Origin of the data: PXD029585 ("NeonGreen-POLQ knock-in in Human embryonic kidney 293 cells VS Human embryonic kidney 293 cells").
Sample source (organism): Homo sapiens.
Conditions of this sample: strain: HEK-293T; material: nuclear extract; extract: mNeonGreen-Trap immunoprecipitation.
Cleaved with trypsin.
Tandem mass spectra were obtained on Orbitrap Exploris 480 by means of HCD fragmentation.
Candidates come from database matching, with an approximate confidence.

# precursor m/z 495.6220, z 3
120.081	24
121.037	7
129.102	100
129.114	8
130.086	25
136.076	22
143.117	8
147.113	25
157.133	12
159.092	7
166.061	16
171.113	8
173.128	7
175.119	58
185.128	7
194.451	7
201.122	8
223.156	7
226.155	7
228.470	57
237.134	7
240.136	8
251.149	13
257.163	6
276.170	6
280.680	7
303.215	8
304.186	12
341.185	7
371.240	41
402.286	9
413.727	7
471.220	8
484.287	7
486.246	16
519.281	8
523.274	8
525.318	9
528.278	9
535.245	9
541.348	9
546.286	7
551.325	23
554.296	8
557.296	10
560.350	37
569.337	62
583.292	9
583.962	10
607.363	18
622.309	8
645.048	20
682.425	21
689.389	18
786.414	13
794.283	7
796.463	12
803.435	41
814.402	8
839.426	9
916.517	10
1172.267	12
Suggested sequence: RTIPTLNEGTVKR
Certainty: 99%
Modifications: none; Molecular formula: C63H113N21O20; Precursor error: -2.0 ppm; Intensity explained: 39%; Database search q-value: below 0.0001
Identified fragments:
120.081	24 [n/a]
121.037	7 [n/a]
129.102	100 [n/a]
129.114	8 [a1]
130.086	25 [n/a]
136.076	22 [n/a]
143.117	8 [n/a]
147.113	25 [n/a]
157.133	12 [n/a]
159.092	7 [n/a]
166.061	16 [n/a]
171.113	8 [n/a]
173.128	7 [n/a]
175.119	58 [y1]
185.128	7 [n/a]
194.451	7 [n/a]
201.122	8 [n/a]
223.156	7 [n/a]
226.155	7 [n/a]
228.470	57 [n/a]
237.134	7 [n/a]
240.136	8 [n/a]
251.149	13 [n/a]
257.163	6 [n/a]
276.170	6 [b5-H2O++]
280.680	7 [y5++]
303.215	8 [y2]
304.186	12 [n/a]
341.185	7 [n/a]
371.240	41 [b3]
402.286	9 [y3]
413.727	7 [n/a]
471.220	8 [n/a]
484.287	7 [n/a]
486.246	16 [n/a]
519.281	8 [n/a]
523.274	8 [n/a]
525.318	9 [n/a]
528.278	9 [n/a]
535.245	9 [n/a]
541.348	9 [a5]
546.286	7 [n/a]
551.325	23 [b5-H2O]
554.296	8 [n/a]
557.296	10 [n/a]
560.350	37 [y5]
569.337	62 [b5]
583.292	9 [n/a]
583.962	10 [n/a]
607.363	18 [n/a]
622.309	8 [n/a]
645.048	20 [n/a]
682.425	21 [b6]
689.389	18 [y6]
786.414	13 [y7-NH3]
794.283	7 [n/a]
796.463	12 [b7]
803.435	41 [y7]
814.402	8 [n/a]
839.426	9 [n/a]
916.517	10 [y8]
1172.267	12 [n/a]